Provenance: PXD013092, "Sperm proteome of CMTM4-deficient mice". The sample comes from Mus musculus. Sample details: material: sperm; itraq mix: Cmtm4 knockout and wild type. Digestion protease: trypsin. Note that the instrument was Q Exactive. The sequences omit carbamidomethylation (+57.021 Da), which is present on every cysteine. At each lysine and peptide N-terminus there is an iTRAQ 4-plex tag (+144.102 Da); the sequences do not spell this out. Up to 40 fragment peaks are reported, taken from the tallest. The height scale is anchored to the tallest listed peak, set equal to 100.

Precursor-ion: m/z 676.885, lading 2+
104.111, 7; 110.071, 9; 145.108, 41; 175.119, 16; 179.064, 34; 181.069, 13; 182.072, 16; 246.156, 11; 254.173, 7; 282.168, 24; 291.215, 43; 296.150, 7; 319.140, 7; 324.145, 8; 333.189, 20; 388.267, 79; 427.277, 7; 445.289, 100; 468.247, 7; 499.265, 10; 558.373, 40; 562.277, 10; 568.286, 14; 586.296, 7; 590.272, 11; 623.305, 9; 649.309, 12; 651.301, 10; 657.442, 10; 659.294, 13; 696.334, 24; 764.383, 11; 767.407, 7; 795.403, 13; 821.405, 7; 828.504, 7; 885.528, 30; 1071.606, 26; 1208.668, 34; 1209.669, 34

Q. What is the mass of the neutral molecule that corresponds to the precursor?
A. 1351.755 Da, i.e. (m/z − 1.00728) × 2.

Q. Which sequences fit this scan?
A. HWGGNVLGPK (99%)

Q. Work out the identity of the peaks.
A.
110.07,immonium H
145.11,whole tag
254.17,a1
282.17,b1
291.22,y1
388.27,y2
427.28,y3-H2O
445.29,y3
468.25,b2
558.37,y4
657.44,y5
696.33,b5
767.41,a6
795.40,b6
828.50,y7
885.53,y8
1071.61,y9

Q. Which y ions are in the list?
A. y1, y2, y3, y4, y5, y7, y8 and y9.